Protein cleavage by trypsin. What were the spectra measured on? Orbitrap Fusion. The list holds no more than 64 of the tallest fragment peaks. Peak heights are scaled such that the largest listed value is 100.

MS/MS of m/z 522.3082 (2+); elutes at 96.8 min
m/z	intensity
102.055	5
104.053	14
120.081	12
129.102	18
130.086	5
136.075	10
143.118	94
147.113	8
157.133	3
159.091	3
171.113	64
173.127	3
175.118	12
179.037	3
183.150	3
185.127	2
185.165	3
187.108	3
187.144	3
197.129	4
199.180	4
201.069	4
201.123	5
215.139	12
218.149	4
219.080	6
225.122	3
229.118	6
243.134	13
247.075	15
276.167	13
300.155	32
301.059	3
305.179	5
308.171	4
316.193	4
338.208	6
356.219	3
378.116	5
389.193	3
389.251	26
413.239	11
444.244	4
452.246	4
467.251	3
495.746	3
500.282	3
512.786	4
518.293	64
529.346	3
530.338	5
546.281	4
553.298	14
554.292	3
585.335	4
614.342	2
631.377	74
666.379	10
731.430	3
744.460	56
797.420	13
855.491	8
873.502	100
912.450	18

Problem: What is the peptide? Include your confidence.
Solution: {"AVELLEITR": "very strong, 99%"}

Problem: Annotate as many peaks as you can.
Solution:
- 102.055: immonium E
- 143.118: a2
- 171.113: b2
- 175.118: y1
- 187.144: internal-IT-28
- 197.129: internal-IT-18
- 201.123: internal-VE-28
- 215.139: internal-IT
- 225.122: internal-EL-18
- 229.118: internal-VE
- 243.134: internal-EL
- 276.167: y2
- 300.155: b3
- 316.193: y5^2+
- 338.208: internal-ELL-18
- 356.219: internal-ELL
- 389.251: y3
- 413.239: b4
- 500.282: y4-18
- 518.293: y4
- 631.377: y5
- 744.460: y6
- 855.491: y7-18
- 873.502: y7

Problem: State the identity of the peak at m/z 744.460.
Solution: m/z 744.460 is due to y6, that is, the last 6 residues (LLEITR), charge 1+.

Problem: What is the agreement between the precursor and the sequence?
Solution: Error in ppm: -0.4 (calculated m/z 522.3084).